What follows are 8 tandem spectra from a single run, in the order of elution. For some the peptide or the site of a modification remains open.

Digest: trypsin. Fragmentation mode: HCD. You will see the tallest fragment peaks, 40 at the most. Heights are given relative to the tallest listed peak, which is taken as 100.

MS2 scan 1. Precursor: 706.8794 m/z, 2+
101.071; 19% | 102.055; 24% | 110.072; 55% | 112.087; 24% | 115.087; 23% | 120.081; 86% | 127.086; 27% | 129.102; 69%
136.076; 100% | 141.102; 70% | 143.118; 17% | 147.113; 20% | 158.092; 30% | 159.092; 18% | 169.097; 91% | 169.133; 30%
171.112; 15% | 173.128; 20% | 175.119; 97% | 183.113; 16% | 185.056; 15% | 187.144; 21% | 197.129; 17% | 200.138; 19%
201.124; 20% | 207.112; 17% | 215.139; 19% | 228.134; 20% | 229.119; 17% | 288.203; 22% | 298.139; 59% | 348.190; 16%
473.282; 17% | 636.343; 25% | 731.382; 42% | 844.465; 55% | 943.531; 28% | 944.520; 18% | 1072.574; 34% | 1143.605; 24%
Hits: {"ATPAEVLAN(-nh3)AFGLR": 0.70, "none of these": 0.30}
Labelled peaks:
101.071; 19% [n/a] | 102.055; 24% [Imm-E] | 110.072; 55% [n/a] | 112.087; 24% [Imm-R-NH3] | 115.087; 23% [n/a] | 120.081; 86% [Imm-F] | 127.086; 27% [n/a] | 129.102; 69% [n/a]
136.076; 100% [n/a] | 141.102; 70% [n/a] | 143.118; 17% [n/a] | 147.113; 20% [n/a] | 158.092; 30% [y1-NH3] | 159.092; 18% [n/a] | 169.097; 91% [n/a] | 169.133; 30% [n/a]
171.112; 15% [n/a] | 173.128; 20% [n/a] | 175.119; 97% [y1] | 183.113; 16% [n/a] | 185.056; 15% [n/a] | 187.144; 21% [n/a] | 197.129; 17% [n/a] | 200.138; 19% [n/a]
201.124; 20% [n/a] | 207.112; 17% [n/a] | 215.139; 19% [n/a] | 228.134; 20% [n/a] | 229.119; 17% [n/a] | 288.203; 22% [y2] | 298.139; 59% [int(PAE)] | 348.190; 16% [n/a]
473.282; 17% [n/a] | 636.343; 25% [n/a] | 731.382; 42% [y7] | 844.465; 55% [y8] | 943.531; 28% [y9] | 944.520; 18% [n/a] | 1072.574; 34% [y10] | 1143.605; 24% [y11]

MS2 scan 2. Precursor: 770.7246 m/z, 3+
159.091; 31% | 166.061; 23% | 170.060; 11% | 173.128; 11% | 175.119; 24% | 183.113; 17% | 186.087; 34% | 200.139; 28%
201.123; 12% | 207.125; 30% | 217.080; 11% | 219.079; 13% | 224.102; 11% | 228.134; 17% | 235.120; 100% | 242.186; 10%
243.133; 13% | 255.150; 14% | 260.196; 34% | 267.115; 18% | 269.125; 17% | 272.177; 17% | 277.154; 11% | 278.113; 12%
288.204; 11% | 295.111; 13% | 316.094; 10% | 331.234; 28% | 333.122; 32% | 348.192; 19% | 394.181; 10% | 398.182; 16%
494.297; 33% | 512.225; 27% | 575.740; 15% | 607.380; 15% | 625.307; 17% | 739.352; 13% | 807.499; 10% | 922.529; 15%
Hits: {"NAM(ox)FVPHYNLNAN(deam)SIIYALK": 0.40, "NAM(ox)FVPHYNLNAN(deam)SILYALK": 0.40, "NAM(ox)FVPHYN(deam)LNANSIIYALK": 0.05, "NAM(ox)FVPHYNLN(deam)ANSIIYALK": 0.05}
Labelled peaks (top candidate):
159.091; 31% [n/a] | 166.061; 23% [n/a] | 170.060; 11% [n/a] | 173.128; 11% [n/a] | 175.119; 24% [n/a] | 183.113; 17% [n/a] | 186.087; 34% [b2] | 200.139; 28% [n/a]
201.123; 12% [n/a] | 207.125; 30% [n/a] | 217.080; 11% [n/a] | 219.079; 13% [n/a] | 224.102; 11% [n/a] | 228.134; 17% [n/a] | 235.120; 100% [n/a] | 242.186; 10% [y2-H2O]
243.133; 13% [n/a] | 255.150; 14% [n/a] | 260.196; 34% [y2] | 267.115; 18% [n/a] | 269.125; 17% [b3-CH4SO] | 272.177; 17% [n/a] | 277.154; 11% [n/a] | 278.113; 12% [n/a]
288.204; 11% [n/a] | 295.111; 13% [n/a] | 316.094; 10% [b3-NH3] | 331.234; 28% [y3] | 333.122; 32% [b3] | 348.192; 19% [int(IYA)] | 394.181; 10% [int(M(ox)FV)] | 398.182; 16% [b7-H2O++]
494.297; 33% [y4] | 512.225; 27% [int(PHYN)] | 575.740; 15% [n/a] | 607.380; 15% [y5] | 625.307; 17% [int(PHYNL)] | 739.352; 13% [int(PHYNLN)] | 807.499; 10% [y7] | 922.529; 15% [y8]

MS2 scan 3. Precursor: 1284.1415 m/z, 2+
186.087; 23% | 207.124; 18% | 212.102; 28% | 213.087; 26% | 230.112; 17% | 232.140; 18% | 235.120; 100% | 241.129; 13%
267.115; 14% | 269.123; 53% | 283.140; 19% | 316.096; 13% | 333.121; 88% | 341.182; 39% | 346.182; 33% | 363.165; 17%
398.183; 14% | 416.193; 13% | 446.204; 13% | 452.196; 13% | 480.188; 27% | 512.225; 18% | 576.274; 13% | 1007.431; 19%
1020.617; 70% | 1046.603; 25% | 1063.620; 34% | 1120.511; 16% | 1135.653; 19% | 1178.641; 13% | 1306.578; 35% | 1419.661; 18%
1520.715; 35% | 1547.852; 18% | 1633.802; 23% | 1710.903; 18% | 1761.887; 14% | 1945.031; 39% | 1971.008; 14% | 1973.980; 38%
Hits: {"YAKTEPDKLTLGEIWNMTEGNR with an M+1 precursor": 0.90}
Explained intensity: 26%; Cleavages seen: 10 of 21; Residues the ladder does not order: Y1-E5, P6-D7, G12-E13, W15-M17, T18-E19, G20-R22
Labelled peaks:
186.087; 23% [n/a] | 207.124; 18% [n/a] | 212.102; 28% [n/a] | 213.087; 26% [n/a] | 230.112; 17% [n/a] | 232.140; 18% [n/a] | 235.120; 100% [n/a] | 241.129; 13% [n/a]
267.115; 14% [n/a] | 269.123; 53% [n/a] | 283.140; 19% [n/a] | 316.096; 13% [n/a] | 333.121; 88% [n/a] | 341.182; 39% [int(PDK)] | 346.182; 33% [y3] | 363.165; 17% [n/a]
398.183; 14% [n/a] | 416.193; 13% [n/a] | 446.204; 13% [n/a] | 452.196; 13% [n/a] | 480.188; 27% [n/a] | 512.225; 18% [n/a] | 576.274; 13% [y5] | 1007.431; 19% [y8]
1020.617; 70% [n/a] | 1046.603; 25% [n/a] | 1063.620; 34% [n/a] | 1120.511; 16% [y9] | 1135.653; 19% [n/a] | 1178.641; 13% [n/a] | 1306.578; 35% [y11] | 1419.661; 18% [y12]
1520.715; 35% [y13] | 1547.852; 18% [n/a] | 1633.802; 23% [y14] | 1710.903; 18% [n/a] | 1761.887; 14% [y15] | 1945.031; 39% [n/a] | 1971.008; 14% [n/a] | 1973.980; 38% [y17]

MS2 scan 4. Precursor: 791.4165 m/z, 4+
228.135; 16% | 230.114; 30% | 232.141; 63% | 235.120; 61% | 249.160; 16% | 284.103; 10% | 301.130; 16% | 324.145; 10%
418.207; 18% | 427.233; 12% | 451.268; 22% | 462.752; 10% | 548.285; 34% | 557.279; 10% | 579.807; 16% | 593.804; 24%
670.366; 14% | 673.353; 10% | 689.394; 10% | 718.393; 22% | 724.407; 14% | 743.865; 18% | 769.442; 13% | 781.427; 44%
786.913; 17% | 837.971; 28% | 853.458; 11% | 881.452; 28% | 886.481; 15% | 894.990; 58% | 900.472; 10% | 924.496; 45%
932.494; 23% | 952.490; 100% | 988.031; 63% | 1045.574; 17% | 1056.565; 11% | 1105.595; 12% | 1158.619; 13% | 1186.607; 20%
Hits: {"LYRN(deam)GIYAPHWNINANSLLYVIRGEGR with an M+2 precursor": 0.90}
Explained intensity: 81%; Cleavages seen: 12 of 26; Residues the ladder does not order: L1-N4, G5-I6, A15-R23, G24-E25, G26-R27
Labelled peaks:
228.135; 16% [int(NI)] | 230.114; 30% [n/a] | 232.141; 63% [y2] | 235.120; 61% [int(PH)] | 249.160; 16% [a2] | 284.103; 10% [n/a] | 301.130; 16% [int(WN)] | 324.145; 10% [int(HW)]
418.207; 18% [y4] | 427.233; 12% [n/a] | 451.268; 22% [n/a] | 462.752; 10% [n/a] | 548.285; 34% [b4] | 557.279; 10% [y5-NH3] | 579.807; 16% [n/a] | 593.804; 24% [b10++]
670.366; 14% [y6-NH3] | 673.353; 10% [n/a] | 689.394; 10% [n/a] | 718.393; 22% [b6] | 724.407; 14% [y13++] | 743.865; 18% [b12++] | 769.442; 13% [n/a] | 781.427; 44% [y14++]
786.913; 17% [n/a] | 837.971; 28% [y15++] | 853.458; 11% [a7] | 881.452; 28% [b7] | 886.481; 15% [y16-NH3++] | 894.990; 58% [y16++] | 900.472; 10% [n/a] | 924.496; 45% [a8]
932.494; 23% [y8-NH3] | 952.490; 100% [b8] | 988.031; 63% [y17++] | 1045.574; 17% [y9-NH3] | 1056.565; 11% [y18++] | 1105.595; 12% [n/a] | 1158.619; 13% [n/a] | 1186.607; 20% [b10]

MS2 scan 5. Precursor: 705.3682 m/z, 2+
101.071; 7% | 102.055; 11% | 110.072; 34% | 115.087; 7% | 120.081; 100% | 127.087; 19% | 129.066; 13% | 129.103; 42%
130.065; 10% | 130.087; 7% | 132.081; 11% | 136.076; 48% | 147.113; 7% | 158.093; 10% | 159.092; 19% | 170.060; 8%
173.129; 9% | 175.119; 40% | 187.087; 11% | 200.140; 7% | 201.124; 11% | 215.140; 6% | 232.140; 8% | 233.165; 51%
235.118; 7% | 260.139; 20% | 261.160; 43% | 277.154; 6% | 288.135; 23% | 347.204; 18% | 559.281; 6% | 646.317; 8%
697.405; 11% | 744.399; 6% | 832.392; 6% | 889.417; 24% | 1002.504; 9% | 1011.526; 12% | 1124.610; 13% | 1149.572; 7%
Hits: {"IFFIGWSPDTAR": 0.90}
Error: +5.6 ppm; Explained intensity: 48%; Cleavages seen: 8 of 11; Residues the ladder does not order: I1-F2, P8-D9, T10-A11
Labelled peaks:
101.071; 7% [n/a] | 102.055; 11% [n/a] | 110.072; 34% [n/a] | 115.087; 7% [n/a] | 120.081; 100% [Imm-F] | 127.087; 19% [n/a] | 129.066; 13% [n/a] | 129.103; 42% [n/a]
130.065; 10% [n/a] | 130.087; 7% [n/a] | 132.081; 11% [n/a] | 136.076; 48% [n/a] | 147.113; 7% [n/a] | 158.093; 10% [y1-NH3] | 159.092; 19% [Imm-W] | 170.060; 8% [n/a]
173.129; 9% [n/a] | 175.119; 40% [y1] | 187.087; 11% [n/a] | 200.140; 7% [n/a] | 201.124; 11% [n/a] | 215.140; 6% [n/a] | 232.140; 8% [n/a] | 233.165; 51% [a2]
235.118; 7% [n/a] | 260.139; 20% [n/a] | 261.160; 43% [b2] | 277.154; 6% [n/a] | 288.135; 23% [n/a] | 347.204; 18% [y3] | 559.281; 6% [y5] | 646.317; 8% [y6]
697.405; 11% [n/a] | 744.399; 6% [n/a] | 832.392; 6% [y7] | 889.417; 24% [y8] | 1002.504; 9% [y9] | 1011.526; 12% [n/a] | 1124.610; 13% [n/a] | 1149.572; 7% [y10]

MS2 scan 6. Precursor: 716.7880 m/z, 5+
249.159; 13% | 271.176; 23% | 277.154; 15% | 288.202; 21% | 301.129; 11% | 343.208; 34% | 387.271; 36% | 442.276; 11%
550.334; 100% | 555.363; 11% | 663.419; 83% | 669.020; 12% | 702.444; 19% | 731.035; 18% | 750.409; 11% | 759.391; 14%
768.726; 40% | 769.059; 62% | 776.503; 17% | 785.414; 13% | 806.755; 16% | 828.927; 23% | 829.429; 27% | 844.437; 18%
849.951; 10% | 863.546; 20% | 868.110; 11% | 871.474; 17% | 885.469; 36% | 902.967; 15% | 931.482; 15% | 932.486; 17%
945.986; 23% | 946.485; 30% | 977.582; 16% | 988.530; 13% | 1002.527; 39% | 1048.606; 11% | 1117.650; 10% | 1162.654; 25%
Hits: {"LSAEYVRLYRNGIYAPHWNINANSLLYVIR with an M+1 precursor": 0.90}
Explained intensity: 63%; Cleavages seen: 12 of 29; Residues the ladder does not order: L1-Y14, P16-H17, W18-N19, N23-S24, I29-R30
Labelled peaks:
249.159; 13% [int(LY-CO)] | 271.176; 23% [y2-NH3] | 277.154; 15% [int(LY)] | 288.202; 21% [y2] | 301.129; 11% [int(WN)] | 343.208; 34% [n/a] | 387.271; 36% [y3] | 442.276; 11% [n/a]
550.334; 100% [y4] | 555.363; 11% [n/a] | 663.419; 83% [y5] | 669.020; 12% [n/a] | 702.444; 19% [n/a] | 731.035; 18% [n/a] | 750.409; 11% [n/a] | 759.391; 14% [n/a]
768.726; 40% [b19+++] | 769.059; 62% [b19+++ isotope] | 776.503; 17% [y6] | 785.414; 13% [n/a] | 806.755; 16% [n/a] | 828.927; 23% [n/a] | 829.429; 27% [n/a] | 844.437; 18% [b21+++]
849.951; 10% [b14++] | 863.546; 20% [n/a] | 868.110; 11% [b22+++] | 871.474; 17% [n/a] | 885.469; 36% [b15++] | 902.967; 15% [n/a] | 931.482; 15% [n/a] | 932.486; 17% [y16-NH3++]
945.986; 23% [n/a] | 946.485; 30% [n/a] | 977.582; 16% [y8] | 988.530; 13% [n/a] | 1002.527; 39% [b17++] | 1048.606; 11% [y9] | 1117.650; 10% [n/a] | 1162.654; 25% [y10]

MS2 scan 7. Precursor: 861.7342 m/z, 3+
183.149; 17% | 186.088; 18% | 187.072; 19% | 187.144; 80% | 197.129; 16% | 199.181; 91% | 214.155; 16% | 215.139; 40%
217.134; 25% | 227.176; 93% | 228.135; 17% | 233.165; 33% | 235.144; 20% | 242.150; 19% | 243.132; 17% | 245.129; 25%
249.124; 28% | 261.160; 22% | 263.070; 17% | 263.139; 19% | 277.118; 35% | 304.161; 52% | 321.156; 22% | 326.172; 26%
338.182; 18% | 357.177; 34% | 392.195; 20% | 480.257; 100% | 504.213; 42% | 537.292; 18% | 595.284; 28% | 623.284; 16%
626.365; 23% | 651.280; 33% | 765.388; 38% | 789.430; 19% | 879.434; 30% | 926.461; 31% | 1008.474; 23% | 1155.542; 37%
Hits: {"(cam)-IADM(ox)FPFFEGTVFENGIDAAYR": 0.75, "none of these": 0.25}
Labelled peaks:
183.149; 17% [n/a] | 186.088; 18% [n/a] | 187.072; 19% [n/a] | 187.144; 80% [n/a] | 197.129; 16% [n/a] | 199.181; 91% [n/a] | 214.155; 16% [a2] | 215.139; 40% [n/a]
217.134; 25% [n/a] | 227.176; 93% [n/a] | 228.135; 17% [n/a] | 233.165; 33% [n/a] | 235.144; 20% [n/a] | 242.150; 19% [b2] | 243.132; 17% [n/a] | 245.129; 25% [n/a]
249.124; 28% [n/a] | 261.160; 22% [n/a] | 263.070; 17% [n/a] | 263.139; 19% [n/a] | 277.118; 35% [n/a] | 304.161; 52% [n/a] | 321.156; 22% [y2-NH3] | 326.172; 26% [n/a]
338.182; 18% [y2] | 357.177; 34% [b3] | 392.195; 20% [y3-NH3] | 480.257; 100% [y4] | 504.213; 42% [b4] | 537.292; 18% [n/a] | 595.284; 28% [y5] | 623.284; 16% [a5]
626.365; 23% [n/a] | 651.280; 33% [b5] | 765.388; 38% [y7] | 789.430; 19% [n/a] | 879.434; 30% [y8] | 926.461; 31% [n/a] | 1008.474; 23% [y9] | 1155.542; 37% [y10]

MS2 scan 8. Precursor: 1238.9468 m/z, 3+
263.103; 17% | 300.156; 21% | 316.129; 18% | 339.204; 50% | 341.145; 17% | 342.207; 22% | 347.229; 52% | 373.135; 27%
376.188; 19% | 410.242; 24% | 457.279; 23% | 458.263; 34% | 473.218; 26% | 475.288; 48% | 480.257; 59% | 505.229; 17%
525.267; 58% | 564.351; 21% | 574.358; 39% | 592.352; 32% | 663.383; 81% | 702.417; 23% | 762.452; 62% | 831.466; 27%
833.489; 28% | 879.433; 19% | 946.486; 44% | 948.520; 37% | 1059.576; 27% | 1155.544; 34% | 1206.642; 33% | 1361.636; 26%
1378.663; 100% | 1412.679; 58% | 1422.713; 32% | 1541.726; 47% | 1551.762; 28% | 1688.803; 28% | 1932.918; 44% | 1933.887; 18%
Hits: {"LLDLHAVADSNNDPQLADFIESEFLDEQVQSIK with an M+1 precursor": 0.65, "LLN(deam)LHAVADSNNDPQLADFIESEFLDEQVQSIK with an M+1 precursor": 0.25}
Labelled peaks (top candidate):
263.103; 17% [int(DF)] | 300.156; 21% [int(LAD)] | 316.129; 18% [int(SNN)] | 339.204; 50% [int(PQL)] | 341.145; 17% [int(DPQ)] | 342.207; 22% [b3] | 347.229; 52% [y3] | 373.135; 27% [int(DEQ)]
376.188; 19% [int(DFI)] | 410.242; 24% [int(PQLA)] | 457.279; 23% [y4-H2O] | 458.263; 34% [y4-NH3] | 473.218; 26% [n/a] | 475.288; 48% [y4] | 480.257; 59% [n/a] | 505.229; 17% [int(DFIE)]
525.267; 58% [int(PQLAD)] | 564.351; 21% [a5] | 574.358; 39% [y5] | 592.352; 32% [b5] | 663.383; 81% [b6] | 702.417; 23% [y6] | 762.452; 62% [b7] | 831.466; 27% [y7]
833.489; 28% [b8] | 879.433; 19% [n/a] | 946.486; 44% [y8] | 948.520; 37% [b9] | 1059.576; 27% [y9] | 1155.544; 34% [n/a] | 1206.642; 33% [y10] | 1361.636; 26% [b13-NH3]
1378.663; 100% [b13] | 1412.679; 58% [n/a] | 1422.713; 32% [y12] | 1541.726; 47% [n/a] | 1551.762; 28% [y13] | 1688.803; 28% [n/a] | 1932.918; 44% [n/a] | 1933.887; 18% [n/a]